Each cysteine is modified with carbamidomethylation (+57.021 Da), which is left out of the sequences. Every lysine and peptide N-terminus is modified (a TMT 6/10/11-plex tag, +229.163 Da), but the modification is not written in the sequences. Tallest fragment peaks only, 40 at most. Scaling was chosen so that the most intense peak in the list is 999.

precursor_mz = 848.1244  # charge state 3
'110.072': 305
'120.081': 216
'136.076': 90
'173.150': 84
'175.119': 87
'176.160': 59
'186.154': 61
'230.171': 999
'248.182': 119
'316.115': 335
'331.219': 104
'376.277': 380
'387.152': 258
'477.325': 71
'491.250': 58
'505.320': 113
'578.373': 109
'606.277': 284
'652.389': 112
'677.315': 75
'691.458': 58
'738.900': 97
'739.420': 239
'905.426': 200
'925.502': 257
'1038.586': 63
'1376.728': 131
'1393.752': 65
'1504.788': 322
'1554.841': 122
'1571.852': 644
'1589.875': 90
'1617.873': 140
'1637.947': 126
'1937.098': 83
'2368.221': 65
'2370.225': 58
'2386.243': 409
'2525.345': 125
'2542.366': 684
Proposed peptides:
1. TCDALDKNQIWSFEK: 0.99
Modified residues: only the fixed ones; Error: +0.3 ppm; Share of listed intensity explained: 59%; Cleavages seen: 12 of 14; Measured neutral mass: 2541.351 Da
Fragment matches: 376.277 (y1) | 505.320 (y2) | 652.389 (y3) | 739.420 (y4) | 925.502 (y5) | 1038.586 (y6) | 1637.947 (y9) | 1937.098 (y12) | 331.219 (b1) | 491.250 (b2) | 606.277 (b3) | 677.315 (b4) | 905.426 (b6) | 1376.728 (b8) | 1504.788 (b9) | 1617.873 (b10) | 1589.875 (a10) | 2542.366 (p) | 120.081 (immonium F) | 230.171 (intact tag)

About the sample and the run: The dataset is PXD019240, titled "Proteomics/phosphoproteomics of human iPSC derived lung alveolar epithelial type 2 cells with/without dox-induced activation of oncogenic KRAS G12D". Taxon: Homo sapiens. Sample details: strain: iPSC line with NKX2-1 GFP and SFTPC tdTomato reporters; material: iPSC-derived alveolar epithelial type 2 cells; genotype: doxycycline-inducible KRAS G12D in AAVS1; extract: whole proteome; tmt mix: doxycycline vs vehicle. Digest: trypsin. The mass spectrometer was Q Exactive HF-X. These are deconvoluted peaks, so an ion of higher charge, the precursor included, can appear at its 1+ m/z.